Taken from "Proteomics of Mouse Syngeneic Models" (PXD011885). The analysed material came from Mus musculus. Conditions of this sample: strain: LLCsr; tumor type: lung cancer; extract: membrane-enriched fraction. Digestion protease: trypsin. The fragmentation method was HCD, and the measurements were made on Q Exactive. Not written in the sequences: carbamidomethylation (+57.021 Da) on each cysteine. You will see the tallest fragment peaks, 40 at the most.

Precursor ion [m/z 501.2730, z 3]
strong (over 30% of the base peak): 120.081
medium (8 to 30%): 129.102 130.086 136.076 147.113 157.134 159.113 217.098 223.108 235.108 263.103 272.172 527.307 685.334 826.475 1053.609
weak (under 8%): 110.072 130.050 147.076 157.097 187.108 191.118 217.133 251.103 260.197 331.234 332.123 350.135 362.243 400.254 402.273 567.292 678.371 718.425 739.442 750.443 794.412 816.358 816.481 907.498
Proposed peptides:
#1 FDSVGGLSSHIAALK [0.99]
PTMs: none
Formula: C67H108N18O21
Precursor error: +2.3 ppm
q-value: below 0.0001
Protein match: ATPase family AAA domain-containing protein 2 (Atad2, Q8CDM1)
Protein's organism: Mus musculus
Precursor neutral mass: 1500.797 Da
Order not shown by the fragments: F1-D2, G5-L7, S9-I11
Annotated peaks: 147.113: y1; 260.197: y2; 331.234: y3; 402.273: y4; 739.442: y7; 826.475: y8; 1053.609: y11; 527.307: y11++; 263.103: b2; 350.135: b3; 129.102: y1-H2O; 130.086: y1-NH3; 332.123: b3-H2O; 235.108: a2; 157.097: int VG; 159.113: int SV-CO; 187.108: int SV; 110.072: imm H; 120.081: imm F